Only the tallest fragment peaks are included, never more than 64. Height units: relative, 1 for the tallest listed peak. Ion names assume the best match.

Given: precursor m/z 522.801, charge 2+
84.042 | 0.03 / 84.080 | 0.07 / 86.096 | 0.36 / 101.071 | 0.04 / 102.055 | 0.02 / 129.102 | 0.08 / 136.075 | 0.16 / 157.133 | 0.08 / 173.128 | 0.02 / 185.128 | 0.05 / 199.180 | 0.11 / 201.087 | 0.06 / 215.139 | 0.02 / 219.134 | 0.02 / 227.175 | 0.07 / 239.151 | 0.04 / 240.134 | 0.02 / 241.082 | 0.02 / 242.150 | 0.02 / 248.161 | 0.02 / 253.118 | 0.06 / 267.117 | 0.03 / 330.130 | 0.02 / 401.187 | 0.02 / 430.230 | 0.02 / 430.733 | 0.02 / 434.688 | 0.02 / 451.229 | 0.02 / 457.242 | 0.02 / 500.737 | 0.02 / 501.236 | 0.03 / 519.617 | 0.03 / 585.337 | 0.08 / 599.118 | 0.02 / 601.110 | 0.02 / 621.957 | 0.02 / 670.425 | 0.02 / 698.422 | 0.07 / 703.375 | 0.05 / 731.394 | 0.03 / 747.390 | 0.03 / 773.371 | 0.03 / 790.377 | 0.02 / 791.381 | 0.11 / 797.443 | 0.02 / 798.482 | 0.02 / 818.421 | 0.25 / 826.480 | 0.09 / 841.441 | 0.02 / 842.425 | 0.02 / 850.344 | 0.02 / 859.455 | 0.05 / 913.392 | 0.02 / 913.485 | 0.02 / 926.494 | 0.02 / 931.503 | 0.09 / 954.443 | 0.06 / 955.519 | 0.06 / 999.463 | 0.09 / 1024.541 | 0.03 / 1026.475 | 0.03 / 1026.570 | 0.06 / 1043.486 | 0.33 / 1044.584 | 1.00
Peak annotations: 84.080 (immonium K-17); 86.096 (immonium L/I); 101.071 (immonium Q); 102.055 (y1-18); 199.180 (a2); 227.175 (b2); 248.161 (y2); 330.130 (int(AEE)); 747.390 (y6); 797.443 (b7); 818.421 (y7); 913.485 (y8-18); 931.503 (y8)
Candidates:
- ILAEELQKT (prob. 95%)
Theoretical neutral mass: 1043.5863 Da
Intensity explained: 26%
Source protein: PH domain leucine-rich repeat-containing protein phosphatase 1 (PHLPP1, O60346)
Location: 1228-1236
Observed mass: 1043.587 Da
Order taken from the database: E4-Q7, K8-T9

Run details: The sample originates from Homo sapiens. The sample: run type: fraction series; strain: SK-N-MC expressing HLA-A*02:01; material: cells; health: Ewing sarcoma; treatment: untreated; extract: HLA class I peptides (bb7.2 immunoprecipitation); fraction: 5. Which protease was used? None; the peptides were measured undigested. Acquisition was done on Orbitrap Fusion.